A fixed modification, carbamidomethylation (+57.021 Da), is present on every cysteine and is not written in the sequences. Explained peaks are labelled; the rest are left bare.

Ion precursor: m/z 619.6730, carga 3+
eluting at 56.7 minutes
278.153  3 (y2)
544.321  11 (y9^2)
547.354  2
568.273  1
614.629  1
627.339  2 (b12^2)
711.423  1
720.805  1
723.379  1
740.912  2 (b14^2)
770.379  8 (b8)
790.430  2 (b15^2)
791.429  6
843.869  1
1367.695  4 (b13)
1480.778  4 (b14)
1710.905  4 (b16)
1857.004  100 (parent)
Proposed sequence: GRGGVVEDIRVDNIVMK (prob. 90%)
PTMs: none | Precursor error: +1.8 ppm | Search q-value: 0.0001

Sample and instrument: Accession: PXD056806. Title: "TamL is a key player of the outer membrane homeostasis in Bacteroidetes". Organism of origin: Flavobacterium johnsoniae. Experimental condition: medium: CYE medium. The proteins were cleaved with trypsin. Instrument of acquisition: timsTOF Pro.